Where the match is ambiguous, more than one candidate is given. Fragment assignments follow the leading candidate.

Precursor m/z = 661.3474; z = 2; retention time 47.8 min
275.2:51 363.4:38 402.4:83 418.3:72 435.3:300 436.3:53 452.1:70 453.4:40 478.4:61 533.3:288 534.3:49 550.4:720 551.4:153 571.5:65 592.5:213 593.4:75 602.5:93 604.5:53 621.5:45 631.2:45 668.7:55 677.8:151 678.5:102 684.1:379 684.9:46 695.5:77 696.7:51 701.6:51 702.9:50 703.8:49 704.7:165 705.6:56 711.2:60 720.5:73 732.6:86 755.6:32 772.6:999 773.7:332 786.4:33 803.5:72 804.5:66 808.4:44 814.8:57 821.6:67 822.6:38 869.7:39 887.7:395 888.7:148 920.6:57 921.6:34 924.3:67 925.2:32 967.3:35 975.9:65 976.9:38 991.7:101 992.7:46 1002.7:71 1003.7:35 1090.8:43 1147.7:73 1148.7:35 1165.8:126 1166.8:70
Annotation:
y(8): 772.6
b(4): 550.4
y(9): 887.7
y(8) isotope: 773.7
b(3): 435.3
b(4)-NH3: 533.3
b(4) isotope: 551.4
y(9) isotope: 888.7
y(11): 1165.8
b(9): 991.7
y(6): 602.5
y(4): 402.4
b(6): 720.5
b(7)-H2O: 803.5
b(3)-NH3: 418.3
y(10): 1002.7
y(11) isotope: 1166.8
b(7): 821.6
b(8): 920.6
b(3) isotope: 436.3
b(5)-NH3: 604.5
y(7): 701.6
b(4)-NH3 isotope: 534.3
b(9) isotope: 992.7
b(5): 621.5
b(10): 1090.8
y(9)-H2O: 869.7
b(7) isotope: 822.6
y(10) isotope: 1003.7
b(8) isotope: 921.6
y(8)-NH3: 755.6
Proposed peptide: RYDDAVTVAVGR
Match confidence: confident, 99%
Chemical formula: C56H92N18O19
Mass error: +1.2 ppm
Matched intensity: 65%
Backbone bonds with an ion: 10 of 11
Protein: Cobalt-precorrin 5A hydrolase (cbiG, A0A8T5CAB2)
Measured neutral mass: 1320.680 Da
Order taken from the database: G11-R12

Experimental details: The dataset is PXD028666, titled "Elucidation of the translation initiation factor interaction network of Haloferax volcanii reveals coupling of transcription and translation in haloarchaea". Sample species: Haloferax volcanii. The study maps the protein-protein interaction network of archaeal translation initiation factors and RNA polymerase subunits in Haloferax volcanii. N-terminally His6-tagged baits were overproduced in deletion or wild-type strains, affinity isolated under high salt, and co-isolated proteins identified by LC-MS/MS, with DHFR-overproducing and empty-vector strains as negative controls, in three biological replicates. The sample: material: cytoplasmic extract, nickel affinity eluate; extract: His6-tag co-affinity isolation, tryptic digest. Proteolysis was carried out with trypsin. Tandem mass spectra were obtained on LTQ Orbitrap Velos by means of CID fragmentation. Fragment m/z values are accurate only to about 0.5.